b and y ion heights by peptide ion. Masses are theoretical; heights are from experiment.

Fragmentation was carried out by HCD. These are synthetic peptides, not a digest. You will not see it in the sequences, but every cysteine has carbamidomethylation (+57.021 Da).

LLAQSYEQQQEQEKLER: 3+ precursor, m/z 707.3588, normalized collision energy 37
175.119 41 y1, 227.175 100 b2, 298.213 13 b3, 304.162 31 y2, 417.246 42 y3,
426.271 1 b4, 466.246 2 y7^2+, 530.275 3 y8^2+, 545.341 36 y4, 594.304 3 y9^2+,
658.334 7 y10^2+, 674.383 21 y5, 722.855 10 y11^2+, 802.442 28 y6, 804.387 7 y12^2+,
847.903 11 y13^2+, 911.932 2 y14^2+, 931.484 30 y7, 947.451 4 y15^2+, 1059.543 30 y8,
1187.601 21 y9, 1189.585 5 b10, 1315.660 15 y10, 1444.703 10 y11, 1446.686 3 b12,
1607.766 3 y12, 1694.798 5 y13

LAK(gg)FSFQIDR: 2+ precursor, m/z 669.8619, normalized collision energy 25
175.119 9 y1, 185.128 5 b2, 290.146 12 y2, 403.230 10 y3, 427.266 58 b3,
531.289 11 y4, 574.335 17 b4, 577.801 100 y8^2+, 613.320 43 y9^2+, 661.367 16 b5,
678.357 14 y5, 765.389 50 y6, 808.435 5 b6, 912.457 92 y7, 936.494 5 b7,
1049.578 5 b8, 1154.595 12 y8, 1164.605 5 b9, 1225.632 2 y9

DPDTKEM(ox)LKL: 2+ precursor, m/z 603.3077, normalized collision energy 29
213.087 9 b2, 260.197 8 y2, 328.114 7 b3, 373.281 2 y3, 429.162 4 b4,
439.754 7 y7^2+, 497.268 9 y8^2+, 520.316 2 y4, 537.760 9 b9^2+, 545.794 100 y9^2+,
557.257 1 b5, 649.359 4 y5, 686.299 1 b6, 777.454 4 y6, 833.335 2 b7,
878.502 7 y7, 946.419 8 b8, 993.529 6 y8

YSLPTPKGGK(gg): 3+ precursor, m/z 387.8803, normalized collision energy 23
251.103 21 b2, 261.156 26 y1, 300.677 65 y5^2+, 351.201 4 y6^2+, 364.187 10 b3,
399.727 79 y7^2+, 422.732 7 b8^2+, 451.243 1 b9^2+, 456.269 22 y8^2+, 461.239 8 b4,
503.294 16 y4, 562.287 5 b5, 600.346 100 y5, 701.394 8 y6, 798.447 18 y7

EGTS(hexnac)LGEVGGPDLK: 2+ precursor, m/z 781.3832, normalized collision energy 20
147.113 13 y1, 260.197 24 y2, 288.119 4 b3, 472.277 6 y4, 529.298 23 y5,
586.320 62 y6, 685.388 33 y7, 814.430 13 y8, 871.452 100 y9, 984.536 12 y10,
1302.570 12 b12

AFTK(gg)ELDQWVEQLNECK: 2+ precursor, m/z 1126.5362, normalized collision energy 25
307.143 48 y2, 436.186 21 y3, 550.229 77 y4, 562.298 13 b4, 663.313 38 y5,
691.341 33 b5, 791.372 40 y6, 804.425 33 b6, 919.452 40 b7, 920.414 100 y7,
966.960 8 y14^2+, 1019.483 58 y8, 1047.510 26 b8, 1205.562 51 y9, 1233.590 22 b9,
1332.658 24 b10, 1448.647 28 y11, 1561.732 14 y12

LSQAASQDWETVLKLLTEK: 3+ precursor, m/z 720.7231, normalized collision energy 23
201.123 14 b2, 329.182 11 b3, 400.219 29 b4, 471.256 14 b5, 680.398 4 y11^2+,
737.911 11 y12^2+, 801.940 11 y13^2+, 845.457 71 y14^2+, 880.975 89 y15^2+, 916.494 100 y16^2+,
980.523 36 y17^2+, 1024.039 25 y18^2+

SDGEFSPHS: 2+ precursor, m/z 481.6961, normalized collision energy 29
203.066 71 b2, 243.109 46 y2, 260.088 29 b3, 340.162 86 y3, 389.130 8 b4,
427.194 39 y4, 574.262 81 y5, 703.305 11 y6, 760.326 100 y7

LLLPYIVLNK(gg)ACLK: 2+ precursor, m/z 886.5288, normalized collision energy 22
147.113 2 y1, 227.175 13 b2, 260.197 2 y2, 340.259 8 b3, 420.228 5 y3,
491.265 4 y4, 600.376 2 b5, 713.460 5 b6, 716.903 100 y11^2+, 733.403 3 y5,
773.445 31 y12^2+, 812.528 6 b7, 829.987 4 y13^2+, 847.445 9 y6, 925.612 4 b8,
960.530 10 y7, 1039.655 2 b9, 1059.598 13 y8, 1172.682 5 y9, 1281.793 2 b10,
1335.745 2 y10, 1352.830 3 b11, 1432.798 23 y11, 1625.945 1 b13

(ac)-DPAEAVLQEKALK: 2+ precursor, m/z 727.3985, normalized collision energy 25
147.113 69 y1, 255.098 100 b2, 260.197 30 y2, 326.135 78 b3, 331.234 49 y3,
455.177 86 b4, 459.329 32 y4, 526.214 97 b5, 564.835 6 y10^2+, 588.372 25 y5,
625.283 41 b6, 648.880 46 y12^2+, 716.430 39 y6, 738.367 11 b7, 829.514 57 y7,
928.583 29 y8, 999.620 28 y9, 1128.662 12 y10

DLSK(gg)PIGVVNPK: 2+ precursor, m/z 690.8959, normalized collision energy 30
147.113 1 y1, 229.118 7 b2, 244.166 10 y2, 316.150 3 b3, 358.208 8 y3,
412.255 2 y8^2+, 457.277 5 y4, 533.324 13 y9^2+, 556.345 2 y5, 558.288 7 b4,
576.840 7 y10^2+, 613.367 12 y6, 633.382 2 y11^2+, 726.451 4 y7, 823.504 100 y8,
1023.583 1 b9, 1065.641 3 y9, 1152.674 4 y10